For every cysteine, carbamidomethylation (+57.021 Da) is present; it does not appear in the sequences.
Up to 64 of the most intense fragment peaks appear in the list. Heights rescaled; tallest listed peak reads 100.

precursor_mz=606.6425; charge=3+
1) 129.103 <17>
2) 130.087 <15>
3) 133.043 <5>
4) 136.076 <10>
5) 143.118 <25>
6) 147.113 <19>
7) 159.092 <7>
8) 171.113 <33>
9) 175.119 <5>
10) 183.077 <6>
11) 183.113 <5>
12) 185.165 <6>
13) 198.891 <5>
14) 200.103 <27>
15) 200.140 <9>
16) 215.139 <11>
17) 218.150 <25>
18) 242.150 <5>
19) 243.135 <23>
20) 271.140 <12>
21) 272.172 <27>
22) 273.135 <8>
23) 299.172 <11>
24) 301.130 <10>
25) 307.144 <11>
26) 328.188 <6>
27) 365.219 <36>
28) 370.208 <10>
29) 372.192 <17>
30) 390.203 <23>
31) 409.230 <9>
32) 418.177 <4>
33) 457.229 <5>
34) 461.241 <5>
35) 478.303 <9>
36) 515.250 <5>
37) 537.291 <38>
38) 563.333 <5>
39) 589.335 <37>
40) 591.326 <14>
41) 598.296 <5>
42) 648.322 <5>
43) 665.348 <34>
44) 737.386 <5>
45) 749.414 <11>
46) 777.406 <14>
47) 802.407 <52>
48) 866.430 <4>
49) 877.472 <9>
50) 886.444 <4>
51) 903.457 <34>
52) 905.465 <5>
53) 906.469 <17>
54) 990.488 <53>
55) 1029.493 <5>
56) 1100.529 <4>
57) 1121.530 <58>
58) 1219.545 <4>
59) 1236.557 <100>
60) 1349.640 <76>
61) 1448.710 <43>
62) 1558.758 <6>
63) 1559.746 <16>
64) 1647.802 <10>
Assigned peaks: 175.119 is y(1); 272.172 is y(2); 409.230 is y(3); 537.291 is y(5); 665.348 is y(6); 802.407 is y(7); 903.457 is y(8); 990.488 is y(9); 1121.530 is y(10); 1236.557 is y(11); 1349.640 is y(12); 1448.710 is y(13); 1647.802 is y(15); 171.113 is b(2); 242.150 is b(3); 370.208 is b(4); 648.322 is y(6)-NH3; 1558.758 is y(14)-H2O; 1559.746 is y(14)-NH3; 143.118 is a(2); 200.103 is int. AQ; 271.140 is int. AAQ; 299.172 is int. AQV; 328.188 is int. VID
Best hit: VAAQVIDMSTHQGAHPR [confident, 99%]
Mods: none
Chemical formula: C76H124N26O24S
Monoisotopic mass: 1816.9002 Da
Mass error: +3.0 ppm
Bond coverage: 14 of 16
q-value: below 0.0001

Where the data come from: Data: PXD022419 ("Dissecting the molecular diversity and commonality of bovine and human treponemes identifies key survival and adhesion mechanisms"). Sample details: organism: Treponema phagedenis; material: cell pellet. For digestion, trypsin was used. Spectra from Q Exactive.